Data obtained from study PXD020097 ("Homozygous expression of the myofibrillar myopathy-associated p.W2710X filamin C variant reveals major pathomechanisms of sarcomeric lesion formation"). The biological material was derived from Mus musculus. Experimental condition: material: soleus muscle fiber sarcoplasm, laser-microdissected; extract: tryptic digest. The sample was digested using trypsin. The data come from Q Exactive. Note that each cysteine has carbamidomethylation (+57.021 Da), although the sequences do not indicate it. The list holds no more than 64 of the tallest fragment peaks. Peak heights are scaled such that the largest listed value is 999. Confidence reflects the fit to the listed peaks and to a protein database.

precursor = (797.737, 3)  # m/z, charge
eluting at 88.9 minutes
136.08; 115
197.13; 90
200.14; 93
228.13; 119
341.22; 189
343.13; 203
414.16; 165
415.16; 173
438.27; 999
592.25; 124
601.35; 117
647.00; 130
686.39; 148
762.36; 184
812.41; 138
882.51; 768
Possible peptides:
- NIDGEALVGNESFYPVFTPPPK: highly likely, 90%
Molecular formula: C111H163N25O34
Calculated mass: 2390.1794 Da
Bond coverage: 6 of 21
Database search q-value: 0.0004
From protein: AMP deaminase 1 (Ampd1, Q3V1D3)
Precursor neutral mass: 2390.189 Da
Identified fragments:
* 341.22 = y3
* 438.27 = y4
* 686.39 = y6
* 882.51 = y8
* 228.13 = b2
* 812.41 = b8
* 200.14 = a2
* 197.13 = PV internal
* 136.08 = Y immonium